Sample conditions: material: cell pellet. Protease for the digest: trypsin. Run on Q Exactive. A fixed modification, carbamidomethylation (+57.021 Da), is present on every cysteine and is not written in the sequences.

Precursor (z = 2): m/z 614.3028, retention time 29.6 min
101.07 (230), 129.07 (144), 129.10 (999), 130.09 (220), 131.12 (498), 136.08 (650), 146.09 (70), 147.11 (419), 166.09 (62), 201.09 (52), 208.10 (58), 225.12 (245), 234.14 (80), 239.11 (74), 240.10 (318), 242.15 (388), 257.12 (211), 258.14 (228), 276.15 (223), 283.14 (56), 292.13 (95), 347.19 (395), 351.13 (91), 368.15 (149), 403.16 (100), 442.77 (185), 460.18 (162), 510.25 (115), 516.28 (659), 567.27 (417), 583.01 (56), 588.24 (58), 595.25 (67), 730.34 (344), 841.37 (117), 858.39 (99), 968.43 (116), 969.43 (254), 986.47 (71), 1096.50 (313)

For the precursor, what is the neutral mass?
1226.591 Da = 2 × (m/z − 1.00728).

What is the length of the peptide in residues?
10 residues in total.

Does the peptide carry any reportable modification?
No, none to report.

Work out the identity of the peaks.
y1+	147.11
y2+	276.15
y3+	347.19
y4+	510.25
y5+	567.27
y6+	730.34
b2+	242.15
y1-H2O+	129.10
y1-NH3+	130.09
y2-H2O+	258.14
y7-NH3+	841.37
y8-NH3+	969.43
y9-H2O+	1096.50
b2-NH3+	225.12
int AE	201.09
int QQ	257.12
int QY	292.13
imm Q	101.07
imm Y	136.08

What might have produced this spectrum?
1. IQQQYGYAEK [confident]

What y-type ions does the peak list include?
y1, y2, y3, y4, y5 and y6.

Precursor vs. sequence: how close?
A theoretical m/z of 614.3039 puts the error at -1.7 ppm.

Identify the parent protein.
Histidine--tRNA ligase (hisS, A0AA87NP12, Treponema medium), residues 390 to 399.